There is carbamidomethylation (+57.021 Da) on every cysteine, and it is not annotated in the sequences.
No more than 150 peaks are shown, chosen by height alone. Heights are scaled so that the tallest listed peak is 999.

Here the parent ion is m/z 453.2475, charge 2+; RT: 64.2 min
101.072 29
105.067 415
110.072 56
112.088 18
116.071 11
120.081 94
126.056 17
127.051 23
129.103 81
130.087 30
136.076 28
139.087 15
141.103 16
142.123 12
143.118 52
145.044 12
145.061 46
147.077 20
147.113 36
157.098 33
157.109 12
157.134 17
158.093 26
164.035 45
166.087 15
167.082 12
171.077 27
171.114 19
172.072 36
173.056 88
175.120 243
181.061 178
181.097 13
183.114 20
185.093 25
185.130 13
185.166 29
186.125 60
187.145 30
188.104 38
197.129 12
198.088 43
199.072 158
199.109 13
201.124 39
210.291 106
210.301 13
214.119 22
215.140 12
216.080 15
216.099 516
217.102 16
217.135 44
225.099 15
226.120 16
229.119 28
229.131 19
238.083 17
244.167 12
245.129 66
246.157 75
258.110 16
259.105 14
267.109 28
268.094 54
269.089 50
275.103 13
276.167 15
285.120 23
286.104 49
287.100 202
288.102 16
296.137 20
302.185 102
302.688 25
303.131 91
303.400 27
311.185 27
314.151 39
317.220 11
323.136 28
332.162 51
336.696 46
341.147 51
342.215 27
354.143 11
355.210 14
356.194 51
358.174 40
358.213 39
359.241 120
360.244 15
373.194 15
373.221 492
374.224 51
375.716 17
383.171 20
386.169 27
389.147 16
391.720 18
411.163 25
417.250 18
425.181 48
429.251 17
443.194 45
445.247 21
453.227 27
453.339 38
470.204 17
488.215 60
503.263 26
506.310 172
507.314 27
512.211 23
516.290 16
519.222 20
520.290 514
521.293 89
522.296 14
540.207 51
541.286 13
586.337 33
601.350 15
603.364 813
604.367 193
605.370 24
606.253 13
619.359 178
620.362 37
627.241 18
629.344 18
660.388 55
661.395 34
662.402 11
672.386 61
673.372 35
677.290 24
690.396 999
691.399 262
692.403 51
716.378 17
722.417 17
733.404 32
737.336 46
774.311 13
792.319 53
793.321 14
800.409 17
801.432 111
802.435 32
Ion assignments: {"175.12": "y1", "246.16": "y2", "359.24": "y3", "506.31": "y4", "603.36": "y5", "302.19": "y5++", "690.40": "y6", "216.10": "b2", "303.13": "b3", "157.11": "y1-H2O", "158.09": "y1-NH3", "229.13": "y2-NH3", "342.22": "y3-NH3", "586.34": "y5-NH3", "672.39": "y6-H2O", "673.37": "y6-NH3", "336.70": "y6-H2O++", "801.43": "y7-NH3", "198.09": "b2-H2O", "199.07": "b2-NH3", "285.12": "b3-H2O", "286.10": "b3-NH3", "188.10": "a2", "157.10": "internal SP-CO", "157.13": "internal IA-CO", "167.08": "internal SP-H2O", "185.09": "internal SP", "185.13": "internal IA", "217.14": "internal PF-CO", "245.13": "internal PF", "314.15": "internal SPF-H2O", "332.16": "internal SPF", "358.21": "internal PFI", "429.25": "internal PFIA", "445.25": "internal SPFI", "101.07": "imm. Q", "112.09": "imm. R-NH3", "120.08": "imm. F", "217.10": "b2 13C", "302.69": "y5++ 13C", "360.24": "y3 13C", "507.31": "y4 13C", "604.37": "y5 13C", "605.37": "y5 13C2", "691.40": "y6 13C", "692.40": "y6 13C2", "802.44": "y7-NH3 13C"}
Potential peptides:
1. SQSPFIAR, probability 99%
Chemical formula: C40H64N12O12
Calculated monoisotopic mass: 904.4767 Da
Precursor error: +4.2 ppm
Explained intensity: 51%
Cleavages seen: 6 of 7
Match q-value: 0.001
Protein match: HL08109p (Acaa, Q9VL70)
Residues: 125-132
Neutral mass: 904.480 Da
Specificity: one end was not made by the enzyme
Stretches of unproven order: S1-Q2

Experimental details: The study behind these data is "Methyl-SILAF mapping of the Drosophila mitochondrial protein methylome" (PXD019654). Sample source (organism): Drosophila melanogaster. The proteins had been digested by trypsin. Fragmentation: HCD.